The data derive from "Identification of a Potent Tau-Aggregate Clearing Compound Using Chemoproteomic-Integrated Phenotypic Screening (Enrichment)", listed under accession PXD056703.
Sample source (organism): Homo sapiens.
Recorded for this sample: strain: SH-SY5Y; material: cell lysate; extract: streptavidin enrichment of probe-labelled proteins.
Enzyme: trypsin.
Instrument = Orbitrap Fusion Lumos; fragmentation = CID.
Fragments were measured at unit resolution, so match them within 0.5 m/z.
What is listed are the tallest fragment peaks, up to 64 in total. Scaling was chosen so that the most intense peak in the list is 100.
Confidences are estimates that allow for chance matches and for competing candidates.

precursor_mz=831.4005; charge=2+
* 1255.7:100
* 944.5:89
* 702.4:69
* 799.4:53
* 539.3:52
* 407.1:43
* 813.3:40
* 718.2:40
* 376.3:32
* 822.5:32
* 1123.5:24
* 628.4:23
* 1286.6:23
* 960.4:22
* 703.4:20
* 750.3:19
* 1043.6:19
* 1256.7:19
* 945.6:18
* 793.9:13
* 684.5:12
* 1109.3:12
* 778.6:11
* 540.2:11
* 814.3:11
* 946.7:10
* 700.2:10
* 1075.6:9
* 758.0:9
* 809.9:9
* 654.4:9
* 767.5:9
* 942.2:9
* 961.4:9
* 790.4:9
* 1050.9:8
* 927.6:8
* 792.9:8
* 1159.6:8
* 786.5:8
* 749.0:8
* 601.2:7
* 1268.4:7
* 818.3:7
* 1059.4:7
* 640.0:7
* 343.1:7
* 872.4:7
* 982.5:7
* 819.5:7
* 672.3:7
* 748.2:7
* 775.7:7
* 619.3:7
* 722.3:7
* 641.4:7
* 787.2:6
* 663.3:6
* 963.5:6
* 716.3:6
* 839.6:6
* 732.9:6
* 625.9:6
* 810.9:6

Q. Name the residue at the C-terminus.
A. Residue: lysine (K).

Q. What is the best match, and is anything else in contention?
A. M[Oxidation]SGDPDVLEYYK[TMT6plex] [confident]

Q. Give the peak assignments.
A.
376.3 → y1
407.1 → b4
539.3 → y2
540.2 → y2 M+1
601.2 → b6-18
619.3 → b6
628.4 → y8^2+
684.5 → y3-18
700.2 → b7-18
702.4 → y3
703.4 → y3 M+1
718.2 → b7
758.0 → y11^2+
813.3 → b8-18
814.3 → b8-18 M+1
822.5 → precursor-18^2+
927.6 → y5-17
944.5 → y5
945.6 → y5 M+1
960.4 → b9
961.4 → b9 M+1
1043.6 → y6
1123.5 → b10
1255.7 → y8
1256.7 → y8 M+1
1286.6 → b11

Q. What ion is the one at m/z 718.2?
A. The peak at m/z 718.2 is the ion b7, which here means the first 7 residues (MSGDPDV), charge 1+.

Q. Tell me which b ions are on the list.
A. b4, b6, b7, b9, b10 and b11.

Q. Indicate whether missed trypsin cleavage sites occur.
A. There are none.

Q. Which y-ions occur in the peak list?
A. y1, y2, y3, y5, y6, y8 and y11.